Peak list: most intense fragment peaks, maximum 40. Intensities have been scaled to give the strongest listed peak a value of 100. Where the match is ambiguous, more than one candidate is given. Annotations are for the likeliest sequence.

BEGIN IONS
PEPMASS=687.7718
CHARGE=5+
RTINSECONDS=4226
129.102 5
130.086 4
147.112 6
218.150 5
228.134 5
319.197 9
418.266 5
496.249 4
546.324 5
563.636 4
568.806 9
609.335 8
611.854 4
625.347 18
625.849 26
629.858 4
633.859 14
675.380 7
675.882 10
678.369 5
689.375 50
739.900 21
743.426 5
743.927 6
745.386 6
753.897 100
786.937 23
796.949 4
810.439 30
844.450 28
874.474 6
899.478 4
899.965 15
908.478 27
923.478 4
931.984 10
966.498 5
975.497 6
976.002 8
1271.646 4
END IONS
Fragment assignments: y1 147.112, y2 218.150, y3 319.197, y4 418.266, y5 546.324, y11++ 629.858, y13++ 743.426, y14++ 786.937, y15++ 844.450, y16++ 908.478, b4 496.249, b5 609.335, b9++ 568.806, b10++ 625.347, b11++ 689.375, b12++ 753.897, b13++ 810.439, b14++ 874.474, b15++ 931.984, b16++ 975.497, y1-H2O 129.102, y1-NH3 130.086, y12-NH3++ 678.369, y16-H2O++ 899.478, y16-NH3++ 899.965, b12-NH3++ 745.386, b16-H2O++ 966.498, int. LN 228.134, b10++ 13C 625.849, y13++ 13C 743.927, b16++ 13C 976.002
Possible sequences: {"[Gln->pyro-Glu]-QRVELLERELQELQDSLNAEREKVQVTAK": "99%"}
Calculated mass: 3433.8165 Da; Matched intensity: 86%; Protein match: Nucleoprotein TPR (TPR, P12270); Position in protein: 1226-1254; Protein's organism: Homo sapiens; Measured neutral mass: 3433.823 Da; Residues the ladder does not order: Q1-E4, L6-E9, L17-N18, A19-V24

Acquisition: Sample source (organism): Homo sapiens. Experimental condition: clinical group: histologically normal; time: fetal; material: ovary; extract: basic reversed-phase peptide fractionation; method: basic reversed-phase fractionation, LTQ Orbitrap Elite; fraction: 17. The protein sample was treated with trypsin for digestion. For these spectra the fragmentation method was HCD.